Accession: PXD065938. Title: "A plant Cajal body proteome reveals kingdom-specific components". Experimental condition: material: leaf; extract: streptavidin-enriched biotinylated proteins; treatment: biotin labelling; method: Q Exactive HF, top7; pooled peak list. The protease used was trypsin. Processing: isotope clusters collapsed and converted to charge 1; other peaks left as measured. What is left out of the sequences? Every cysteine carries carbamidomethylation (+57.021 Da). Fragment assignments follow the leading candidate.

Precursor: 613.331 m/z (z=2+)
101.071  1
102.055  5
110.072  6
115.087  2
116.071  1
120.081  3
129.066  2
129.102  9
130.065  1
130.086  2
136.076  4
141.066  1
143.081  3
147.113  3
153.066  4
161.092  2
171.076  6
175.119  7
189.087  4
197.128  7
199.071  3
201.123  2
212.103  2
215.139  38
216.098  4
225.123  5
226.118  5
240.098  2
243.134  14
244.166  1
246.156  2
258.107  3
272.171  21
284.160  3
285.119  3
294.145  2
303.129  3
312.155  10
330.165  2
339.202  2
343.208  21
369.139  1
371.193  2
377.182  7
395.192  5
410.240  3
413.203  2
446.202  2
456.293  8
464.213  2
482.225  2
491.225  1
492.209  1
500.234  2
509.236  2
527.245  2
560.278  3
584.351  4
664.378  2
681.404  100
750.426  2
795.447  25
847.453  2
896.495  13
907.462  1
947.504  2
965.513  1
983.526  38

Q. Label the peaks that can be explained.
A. [(175.119, "y(1) +R"), (272.171, "y(2) +P"), (343.208, "y(3) +A"), (456.293, "y(4) +L"), (584.351, "y(5) +Q"), (681.404, "y(6) +P"), (795.447, "y(7) +N"), (896.495, "y(8) +T"), (983.526, "y(9) +S"), (243.134, "b(2) +EL"), (330.165, "b(3) +S"), (664.378, "y(6)-17"), (965.513, "y(9)-18"), (225.123, "b(2)-18"), (312.155, "b(3)-18"), (413.203, "b(4)-18"), (527.245, "b(5)-18"), (102.055, "a(1)"), (215.139, "a(2)"), (161.092, "int(ST-28)"), (171.076, "int(ST-18)"), (189.087, "int(ST)"), (201.123, "int(LS)"), (212.103, "int(NP)"), (216.098, "int(TN)"), (226.118, "int(PQ)"), (285.119, "int(STN-18)"), (303.129, "int(STN)"), (339.202, "int(PQL)"), (410.240, "int(PQLA)"), (101.071, "imm Q")]

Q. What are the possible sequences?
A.
#1 ELSTNPQLAPR (0.99)

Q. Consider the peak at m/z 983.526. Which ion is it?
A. The signal at m/z 983.526 is annotated y(9): the last 9 residues (STNPQLAPR), charge 1+.